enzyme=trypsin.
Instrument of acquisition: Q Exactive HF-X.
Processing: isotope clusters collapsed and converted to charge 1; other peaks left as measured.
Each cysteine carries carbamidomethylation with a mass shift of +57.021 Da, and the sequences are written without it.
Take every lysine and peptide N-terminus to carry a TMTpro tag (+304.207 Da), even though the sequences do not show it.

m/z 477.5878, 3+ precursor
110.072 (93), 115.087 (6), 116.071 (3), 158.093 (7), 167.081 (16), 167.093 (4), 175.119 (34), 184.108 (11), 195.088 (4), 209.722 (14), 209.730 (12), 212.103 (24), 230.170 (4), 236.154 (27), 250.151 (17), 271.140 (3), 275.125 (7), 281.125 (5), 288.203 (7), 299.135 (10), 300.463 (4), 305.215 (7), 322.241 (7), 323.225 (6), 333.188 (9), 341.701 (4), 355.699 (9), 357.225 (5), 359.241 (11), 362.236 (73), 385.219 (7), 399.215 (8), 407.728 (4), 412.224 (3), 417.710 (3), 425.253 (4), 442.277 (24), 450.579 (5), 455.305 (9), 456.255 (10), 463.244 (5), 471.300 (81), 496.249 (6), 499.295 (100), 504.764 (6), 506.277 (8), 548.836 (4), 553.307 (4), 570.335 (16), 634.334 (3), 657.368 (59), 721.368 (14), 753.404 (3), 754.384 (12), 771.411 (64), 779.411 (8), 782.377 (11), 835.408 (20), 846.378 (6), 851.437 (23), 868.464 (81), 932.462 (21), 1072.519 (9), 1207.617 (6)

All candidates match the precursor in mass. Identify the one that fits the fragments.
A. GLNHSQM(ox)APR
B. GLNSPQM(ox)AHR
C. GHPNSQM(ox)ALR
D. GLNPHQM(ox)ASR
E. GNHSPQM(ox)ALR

Selected: C, GHPNSQM(ox)ALR.

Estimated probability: 99%
Peak annotations:
b2: 499.295
immonium H: 110.072
y8-64: 868.464
a2: 471.300
b1: 362.236
y7-64: 771.411
y6-64: 657.368
y1: 175.119
int PN: 212.103
y4-64: 442.277
y8: 932.462
y7: 835.408
b2^2+: 250.151
y5-64: 570.335
y6: 721.368
int PN-28: 184.108
y3: 359.241
precursor-64^3+: 456.255
int PNS: 299.135
b4^2+: 355.699
b7: 1072.519
y4: 506.277
b5-18: 779.411
b5^2+: 399.215
y2: 288.203
whole tag: 305.215
y1-17: 158.093
b6^2+: 463.244
int PNS-18: 281.125
y5: 634.334